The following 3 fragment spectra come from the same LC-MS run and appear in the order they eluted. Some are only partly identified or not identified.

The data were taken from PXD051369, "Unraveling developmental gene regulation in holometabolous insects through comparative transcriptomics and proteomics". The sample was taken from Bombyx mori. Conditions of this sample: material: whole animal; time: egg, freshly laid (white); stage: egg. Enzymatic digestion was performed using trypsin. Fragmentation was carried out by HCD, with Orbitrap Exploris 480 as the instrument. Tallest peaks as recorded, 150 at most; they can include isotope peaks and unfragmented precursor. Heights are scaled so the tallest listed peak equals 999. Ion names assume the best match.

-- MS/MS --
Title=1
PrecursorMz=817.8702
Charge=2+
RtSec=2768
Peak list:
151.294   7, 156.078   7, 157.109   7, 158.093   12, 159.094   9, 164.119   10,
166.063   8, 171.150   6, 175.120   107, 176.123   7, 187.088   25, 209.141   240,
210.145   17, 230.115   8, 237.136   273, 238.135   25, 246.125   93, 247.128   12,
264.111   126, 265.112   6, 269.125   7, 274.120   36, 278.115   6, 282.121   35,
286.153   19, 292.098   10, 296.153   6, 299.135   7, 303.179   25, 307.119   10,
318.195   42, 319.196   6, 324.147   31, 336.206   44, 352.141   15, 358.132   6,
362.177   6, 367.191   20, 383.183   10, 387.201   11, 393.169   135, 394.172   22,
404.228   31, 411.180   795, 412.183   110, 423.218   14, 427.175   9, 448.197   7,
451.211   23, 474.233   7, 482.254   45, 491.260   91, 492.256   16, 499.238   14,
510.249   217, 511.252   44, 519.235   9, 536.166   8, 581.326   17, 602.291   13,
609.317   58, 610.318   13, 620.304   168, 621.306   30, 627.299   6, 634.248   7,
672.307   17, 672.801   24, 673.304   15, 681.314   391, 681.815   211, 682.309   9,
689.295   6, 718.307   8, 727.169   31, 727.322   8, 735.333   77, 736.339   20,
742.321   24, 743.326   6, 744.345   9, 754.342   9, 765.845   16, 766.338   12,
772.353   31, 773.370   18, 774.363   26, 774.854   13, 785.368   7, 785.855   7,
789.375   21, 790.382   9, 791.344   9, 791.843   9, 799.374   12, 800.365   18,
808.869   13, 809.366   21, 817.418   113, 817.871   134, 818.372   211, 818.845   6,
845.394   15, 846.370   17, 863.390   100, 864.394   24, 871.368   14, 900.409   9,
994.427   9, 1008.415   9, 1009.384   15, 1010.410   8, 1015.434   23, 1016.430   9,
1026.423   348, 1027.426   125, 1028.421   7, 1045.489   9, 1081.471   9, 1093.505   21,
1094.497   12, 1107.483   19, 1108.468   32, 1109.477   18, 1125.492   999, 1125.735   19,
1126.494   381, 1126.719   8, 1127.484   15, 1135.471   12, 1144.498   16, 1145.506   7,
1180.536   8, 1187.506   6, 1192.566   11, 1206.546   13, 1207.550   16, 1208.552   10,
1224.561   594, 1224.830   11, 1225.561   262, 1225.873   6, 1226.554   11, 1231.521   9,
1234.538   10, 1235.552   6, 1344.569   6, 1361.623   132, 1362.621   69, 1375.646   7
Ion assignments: y1-H2O (157.109), y1-NH3 (158.093), Imm-W (159.094), y1 (175.120), y1 iso1 (176.123), HV-CO internal (209.141), HV-CO internal iso1 (210.145), TQ internal (230.115), HV internal (237.136), a2 (246.125), a2 iso1 (247.128), b2 (274.120), y2-NH3 (286.153), M[+31.9898]Q internal (292.098), WH-CO internal (296.153), y2 (303.179), WH internal (324.147), HVV internal (336.206), VVM[+31.9898] internal (362.177), a3 (383.183), y3-NH3 (387.201), b3-H2O (393.169), b3-H2O iso1 (394.172), y3 (404.228), b3 (411.180), b3 iso1 (412.183), WHV internal (423.218), y4-NH3 (474.233), a4 (482.254), y4 (491.260), HVVM[+31.9898] internal (499.238), b4 (510.249), b4 iso1 (511.252), M[+31.9898]QDE internal (536.166), a5 (581.326), y5-H2O (602.291), b5 (609.317), b5 iso1 (610.318), y5 (620.304), y5 iso1 (621.306), y11-H2O 2+ (672.307), y11-NH3 2+ (672.801), y11-NH3 2+ iso1 (673.304), y11 2+ (681.314), y11 2+ iso1 (681.815), y6-NH3 (718.307), y6 (735.333), y6 iso1 (736.339), b6-H2O (754.342), y12-NH3 2+ (765.845), b6 (772.353), prec-H2O 2+ (808.869), prec-H2O 2+ iso1 (809.366), prec 2+ (817.871), prec 2+ iso1 (818.372), y7-NH3 (846.370), y7 (863.390), y7 iso1 (864.394), b7 (900.409), y8-H2O (1008.415), b8 (1015.434), b8 iso1 (1016.430), y8 (1026.423), y8 iso1 (1027.426), y8 iso2 (1028.421), y9-H2O (1107.483), y9-NH3 (1108.468), y9-NH3 iso1 (1109.477), y9 (1125.492), y9 iso1 (1126.494), y10-H2O (1206.546), y10-H2O iso1 (1207.550), y10-H2O iso2 (1208.552), y10 (1224.561), y10 iso1 (1225.561), y10 iso2 (1226.554), b10 (1231.521), y11 (1361.623), y11 iso1 (1362.621)
What it could be:
* SWHVVM[+31.9898]QDESTQR 0.90
Backbone bonds with an ion: 11 of 12 | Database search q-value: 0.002 | Measured neutral mass: 1633.726 Da

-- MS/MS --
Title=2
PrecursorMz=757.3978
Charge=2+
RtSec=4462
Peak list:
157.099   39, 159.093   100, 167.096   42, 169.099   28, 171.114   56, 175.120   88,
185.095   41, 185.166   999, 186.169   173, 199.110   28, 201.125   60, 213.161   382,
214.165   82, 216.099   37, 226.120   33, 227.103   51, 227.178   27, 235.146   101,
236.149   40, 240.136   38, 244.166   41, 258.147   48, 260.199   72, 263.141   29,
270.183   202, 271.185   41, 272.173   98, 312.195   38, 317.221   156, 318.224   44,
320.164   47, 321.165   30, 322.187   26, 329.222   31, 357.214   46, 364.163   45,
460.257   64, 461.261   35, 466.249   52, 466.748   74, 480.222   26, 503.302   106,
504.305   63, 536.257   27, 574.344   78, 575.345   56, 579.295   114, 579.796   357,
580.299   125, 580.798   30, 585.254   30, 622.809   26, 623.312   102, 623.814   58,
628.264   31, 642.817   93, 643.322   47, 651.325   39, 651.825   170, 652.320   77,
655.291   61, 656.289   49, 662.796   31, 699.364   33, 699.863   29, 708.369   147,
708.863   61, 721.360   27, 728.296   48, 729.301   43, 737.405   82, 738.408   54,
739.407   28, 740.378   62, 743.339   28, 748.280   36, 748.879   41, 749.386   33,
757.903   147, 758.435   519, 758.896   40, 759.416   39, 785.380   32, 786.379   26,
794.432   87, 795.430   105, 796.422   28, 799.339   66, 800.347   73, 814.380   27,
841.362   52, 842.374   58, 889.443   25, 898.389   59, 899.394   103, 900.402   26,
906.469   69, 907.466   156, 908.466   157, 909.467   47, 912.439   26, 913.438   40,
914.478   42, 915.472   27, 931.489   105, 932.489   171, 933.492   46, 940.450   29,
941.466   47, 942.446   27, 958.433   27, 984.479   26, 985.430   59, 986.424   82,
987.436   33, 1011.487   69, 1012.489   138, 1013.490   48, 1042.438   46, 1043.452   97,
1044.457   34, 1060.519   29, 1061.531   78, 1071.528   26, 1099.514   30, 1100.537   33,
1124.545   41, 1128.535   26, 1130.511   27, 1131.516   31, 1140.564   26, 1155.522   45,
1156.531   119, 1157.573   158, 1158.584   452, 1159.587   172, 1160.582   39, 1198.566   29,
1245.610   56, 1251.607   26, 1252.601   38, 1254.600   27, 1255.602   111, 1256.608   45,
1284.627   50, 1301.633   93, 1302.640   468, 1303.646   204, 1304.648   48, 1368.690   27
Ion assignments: Imm-W (159.093), a2 (185.166), a2 iso1 (186.169), b2 (213.161), b2 iso1 (214.165), IGS-H2O internal (240.136), IGS internal (258.147), y2 (260.199), b3 (270.183), b3 iso1 (271.185), y3 (317.221), y3 iso1 (318.224), a4 (329.222), b4 (357.214), y7 2+ (466.249), y4 (503.302), y4 iso1 (504.305), y5 (574.344), y5 iso1 (575.345), y9 2+ (579.295), y10 2+ (622.809), y11-NH3 2+ (642.817), y11-NH3 2+ iso1 (643.322), y11 2+ (651.325), PEH[+57.0215]YA internal (655.291), PEH[+57.0215]YA internal iso1 (656.289), y12-NH3 2+ (699.364), y12-NH3 2+ iso1 (699.863), y6 (737.405), y6 iso1 (738.408), y6 iso2 (739.407), prec-NH3 2+ (748.879), prec-NH3 2+ iso1 (749.386), y7 (931.489), b8 (940.450), b9 (1011.487), y8 (1060.519), y9-NH3 (1140.564), y9 (1157.573), b11 (1254.600), y11-NH3 (1284.627), y11 (1301.633)
What it could be:
* VIGSPEH[+57.0215]YAWGIK 0.75
Measured neutral mass: 1512.781 Da

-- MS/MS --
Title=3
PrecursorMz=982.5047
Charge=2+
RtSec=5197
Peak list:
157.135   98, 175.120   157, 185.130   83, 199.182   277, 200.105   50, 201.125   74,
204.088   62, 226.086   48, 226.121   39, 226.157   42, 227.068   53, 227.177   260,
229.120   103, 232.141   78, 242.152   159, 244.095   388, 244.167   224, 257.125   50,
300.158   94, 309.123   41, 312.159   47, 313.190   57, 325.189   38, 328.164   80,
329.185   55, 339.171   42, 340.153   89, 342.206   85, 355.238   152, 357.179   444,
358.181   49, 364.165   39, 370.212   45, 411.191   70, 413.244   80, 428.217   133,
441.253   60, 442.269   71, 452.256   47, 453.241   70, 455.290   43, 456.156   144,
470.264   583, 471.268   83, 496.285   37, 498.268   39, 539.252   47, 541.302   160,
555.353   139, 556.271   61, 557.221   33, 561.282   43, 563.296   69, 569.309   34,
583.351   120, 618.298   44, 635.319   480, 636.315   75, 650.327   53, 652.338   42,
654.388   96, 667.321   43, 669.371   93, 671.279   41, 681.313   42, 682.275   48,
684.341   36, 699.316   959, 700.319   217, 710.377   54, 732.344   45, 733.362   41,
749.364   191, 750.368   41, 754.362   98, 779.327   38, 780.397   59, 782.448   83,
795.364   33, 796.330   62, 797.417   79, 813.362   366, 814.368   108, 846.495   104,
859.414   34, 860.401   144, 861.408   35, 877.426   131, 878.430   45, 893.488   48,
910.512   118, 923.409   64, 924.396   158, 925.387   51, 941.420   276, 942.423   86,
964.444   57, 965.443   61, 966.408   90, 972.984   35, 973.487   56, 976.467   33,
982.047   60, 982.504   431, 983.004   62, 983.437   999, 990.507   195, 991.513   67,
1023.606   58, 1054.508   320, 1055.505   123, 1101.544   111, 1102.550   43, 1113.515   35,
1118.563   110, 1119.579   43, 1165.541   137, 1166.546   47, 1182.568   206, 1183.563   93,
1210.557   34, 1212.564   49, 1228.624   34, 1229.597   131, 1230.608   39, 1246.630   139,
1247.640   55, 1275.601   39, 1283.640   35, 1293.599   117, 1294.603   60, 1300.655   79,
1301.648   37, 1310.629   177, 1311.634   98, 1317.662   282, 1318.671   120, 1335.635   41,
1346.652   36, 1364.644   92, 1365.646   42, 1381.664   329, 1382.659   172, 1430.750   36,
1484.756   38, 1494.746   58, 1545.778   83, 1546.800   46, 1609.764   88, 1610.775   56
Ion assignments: IA-CO internal (157.135), IA internal (185.130), a2 (199.182), AQ internal (200.105), DI-CO internal (201.125), y2-H2O (226.157), b2 (227.177), DI internal (229.120), LQ internal (242.152), QD internal (244.095), y2 (244.167), QQ internal (257.125), DIA internal (300.158), PNN[-17.0265] internal (309.123), IAQ internal (313.190), AQQ internal (328.164), b3 (355.238), LQD internal (357.179), LQD internal iso1 (358.181), QQL internal (370.212), QDIA internal (428.217), a4 (442.269), b4-H2O (452.256), b4-NH3 (453.241), PNN[-17.0265]M[+15.9949] internal (456.156), b4 (470.264), b4 iso1 (471.268), QQLQ internal (498.268), a5 (555.353), b5 (583.351), y6-CH4SO (635.319), b6 (654.388), y6 (699.316), y6 iso1 (700.319), y7-CH4SO (749.364), y7-CH4SO iso1 (750.368), b7 (782.448), y7-NH3 (796.330), y7 (813.362), y7 iso1 (814.368), y8-CH4SO (877.426), y8-CH4SO iso1 (878.430), b8-NH3 (893.488), b8 (910.512), y8-NH3 (924.396), y8 (941.420), y8 iso1 (942.423), prec 2+ (982.504), prec 2+ iso1 (983.004), y9-CH4SO (990.507), y9-CH4SO iso1 (991.513), y9 (1054.508), y9 iso1 (1055.505), y10-CH4SO (1118.563), y10-NH3 (1165.541), y10-NH3 iso1 (1166.546), y10 (1182.568), y10 iso1 (1183.563), y11-CH4SO (1246.630), y11-CH4SO iso1 (1247.640), y11-NH3 (1293.599), y11-NH3 iso1 (1294.603), y11 (1310.629), y11 iso1 (1311.634), y12-CH4SO (1317.662), y12-CH4SO iso1 (1318.671), y12-NH3 (1364.644), y12-NH3 iso1 (1365.646), y12 (1381.664), y12 iso1 (1382.659), y13-CH4SO (1430.750), y13 (1494.746), y14-CH4SO (1545.778), y14 (1609.764), y14 iso1 (1610.775)
What it could be:
* ILQDIAQQLQNPNN[-17.0265]M[+15.9949]PK 0.35
* ILQDIAQQLQNPN[-17.0265]NM[+15.9949]PK 0.35
Measured neutral mass: 1962.995 Da